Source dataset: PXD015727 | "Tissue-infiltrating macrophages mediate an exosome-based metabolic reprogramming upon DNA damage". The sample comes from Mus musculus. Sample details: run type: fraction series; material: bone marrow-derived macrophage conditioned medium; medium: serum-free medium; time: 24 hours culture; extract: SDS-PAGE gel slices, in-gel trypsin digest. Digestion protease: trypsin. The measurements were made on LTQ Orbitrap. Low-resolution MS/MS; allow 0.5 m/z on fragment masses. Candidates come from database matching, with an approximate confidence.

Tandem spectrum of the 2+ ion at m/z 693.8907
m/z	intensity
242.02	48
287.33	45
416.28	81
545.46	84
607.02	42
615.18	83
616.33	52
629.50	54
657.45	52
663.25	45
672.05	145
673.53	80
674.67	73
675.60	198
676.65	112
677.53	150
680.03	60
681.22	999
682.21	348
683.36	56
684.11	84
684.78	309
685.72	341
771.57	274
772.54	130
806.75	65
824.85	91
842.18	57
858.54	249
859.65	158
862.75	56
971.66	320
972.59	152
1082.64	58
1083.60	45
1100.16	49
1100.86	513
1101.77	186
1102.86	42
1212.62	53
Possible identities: {"(+57.02)-TKELSPELKER": "80%", "another sequence or form": "20%"}
Precursor neutral mass: 1385.767 Da
Assigned peaks: 416.28 is b3 | 545.46 is y4 | 615.18 is y10(2+) | 657.45 is y5-17 | 684.78 is p-18(2+) | 771.57 is y6 | 772.54 is y6+i | 858.54 is y7 | 859.65 is y7+i | 971.66 is y8 | 972.59 is y8+i | 1082.64 is y9-18 | 1083.60 is y9-18+i | 1100.86 is y9 | 1101.77 is y9+i | 1212.62 is b10